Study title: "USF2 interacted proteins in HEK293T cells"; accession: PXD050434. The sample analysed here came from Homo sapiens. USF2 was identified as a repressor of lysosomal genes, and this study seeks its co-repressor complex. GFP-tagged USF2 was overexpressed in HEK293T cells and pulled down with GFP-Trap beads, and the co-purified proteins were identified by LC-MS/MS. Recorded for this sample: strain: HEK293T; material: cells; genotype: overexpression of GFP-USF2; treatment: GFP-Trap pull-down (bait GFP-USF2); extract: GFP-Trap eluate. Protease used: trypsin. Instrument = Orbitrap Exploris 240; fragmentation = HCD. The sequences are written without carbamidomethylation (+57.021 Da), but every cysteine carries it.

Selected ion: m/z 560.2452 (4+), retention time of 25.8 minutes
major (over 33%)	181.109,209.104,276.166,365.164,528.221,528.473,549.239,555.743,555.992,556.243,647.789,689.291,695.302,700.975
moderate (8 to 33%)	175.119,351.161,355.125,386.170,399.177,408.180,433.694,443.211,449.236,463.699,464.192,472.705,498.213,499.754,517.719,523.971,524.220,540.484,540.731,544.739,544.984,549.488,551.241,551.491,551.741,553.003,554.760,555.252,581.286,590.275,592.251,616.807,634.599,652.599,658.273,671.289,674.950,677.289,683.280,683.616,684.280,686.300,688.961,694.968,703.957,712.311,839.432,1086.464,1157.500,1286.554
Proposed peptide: unassigned
Measured neutral mass: 2236.952 Da